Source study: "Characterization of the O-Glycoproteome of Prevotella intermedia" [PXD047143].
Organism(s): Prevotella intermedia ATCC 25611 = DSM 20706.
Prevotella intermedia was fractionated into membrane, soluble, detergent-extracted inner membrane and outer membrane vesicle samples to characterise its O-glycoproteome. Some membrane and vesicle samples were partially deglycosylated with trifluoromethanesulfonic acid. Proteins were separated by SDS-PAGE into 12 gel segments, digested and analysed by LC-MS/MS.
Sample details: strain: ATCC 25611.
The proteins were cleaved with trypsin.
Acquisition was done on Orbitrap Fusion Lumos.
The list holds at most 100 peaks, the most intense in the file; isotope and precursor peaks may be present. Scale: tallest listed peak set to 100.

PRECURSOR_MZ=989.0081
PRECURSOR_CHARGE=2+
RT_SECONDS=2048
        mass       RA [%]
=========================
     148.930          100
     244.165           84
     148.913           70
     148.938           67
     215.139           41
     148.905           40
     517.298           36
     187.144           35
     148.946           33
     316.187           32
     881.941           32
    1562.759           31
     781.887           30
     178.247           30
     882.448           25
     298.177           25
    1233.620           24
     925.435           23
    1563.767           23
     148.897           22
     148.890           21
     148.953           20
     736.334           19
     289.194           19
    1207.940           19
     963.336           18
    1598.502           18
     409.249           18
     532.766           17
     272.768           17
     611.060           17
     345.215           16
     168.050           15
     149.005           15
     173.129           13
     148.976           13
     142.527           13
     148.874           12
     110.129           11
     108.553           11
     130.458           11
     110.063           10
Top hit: TITVNTNC(+57.02)KEWIATTPK (0.90)
Modifications: carbamidomethylation on C8
Calculated monoisotopic mass: 1976.0037 Da
Precursor error: -1.0 ppm
Bond coverage: 7 of 16
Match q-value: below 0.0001
Neutral mass: 1976.002 Da
Order taken from the database: T1-I2, N5-N7, C8-I12, A13-T14, P16-K17
Marked peaks: 244.165 -> y2, 345.215 -> y3, 517.298 -> y5, 1233.620 -> y10, 1562.759 -> y13, 781.887 -> y13 2+, 881.941 -> y15 2+, 215.139 -> b2, 316.187 -> b3, 298.177 -> b3-H2O, 187.144 -> a2, 882.448 -> y15 2+ isotope, 1563.767 -> y13 isotope